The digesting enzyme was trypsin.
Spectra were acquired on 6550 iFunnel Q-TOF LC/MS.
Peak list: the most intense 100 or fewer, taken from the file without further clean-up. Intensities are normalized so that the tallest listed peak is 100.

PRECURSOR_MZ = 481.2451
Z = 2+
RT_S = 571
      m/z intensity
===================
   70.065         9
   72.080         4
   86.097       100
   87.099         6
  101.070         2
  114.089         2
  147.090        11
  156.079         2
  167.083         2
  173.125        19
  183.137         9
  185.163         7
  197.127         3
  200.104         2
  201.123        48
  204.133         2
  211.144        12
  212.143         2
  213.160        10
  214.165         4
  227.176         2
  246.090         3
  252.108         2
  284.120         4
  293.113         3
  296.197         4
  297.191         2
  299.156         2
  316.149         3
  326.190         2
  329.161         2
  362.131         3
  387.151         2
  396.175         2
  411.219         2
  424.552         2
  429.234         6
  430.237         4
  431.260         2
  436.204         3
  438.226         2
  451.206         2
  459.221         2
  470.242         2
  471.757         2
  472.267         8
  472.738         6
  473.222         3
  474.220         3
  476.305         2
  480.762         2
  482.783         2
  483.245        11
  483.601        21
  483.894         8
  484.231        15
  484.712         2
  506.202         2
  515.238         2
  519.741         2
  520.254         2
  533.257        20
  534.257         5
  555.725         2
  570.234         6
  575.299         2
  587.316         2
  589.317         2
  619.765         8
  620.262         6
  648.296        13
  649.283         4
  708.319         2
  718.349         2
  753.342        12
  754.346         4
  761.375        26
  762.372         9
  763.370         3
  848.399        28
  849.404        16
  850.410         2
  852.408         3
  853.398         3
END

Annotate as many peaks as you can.
436.204 y(4)
533.257 y(5) +P
761.375 y(7) +LD
848.399 y(8) +S
201.123 b(2) +IS
429.234 b(4) +LD
296.197 b(3)-H2O
472.738 precursor-NH3^2
316.149 int. SLD
387.151 int. DPSS
70.065 P immonium
86.097 L/I immonium
430.237 b(4) M+1
534.257 y(5) M+1
762.372 y(7) M+1
763.370 y(7) M+2
849.404 y(8) M+1
850.410 y(8) M+2

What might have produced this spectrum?
1) ISLDPSSDK	0.99

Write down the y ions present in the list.
y4, y5, y7 and y8.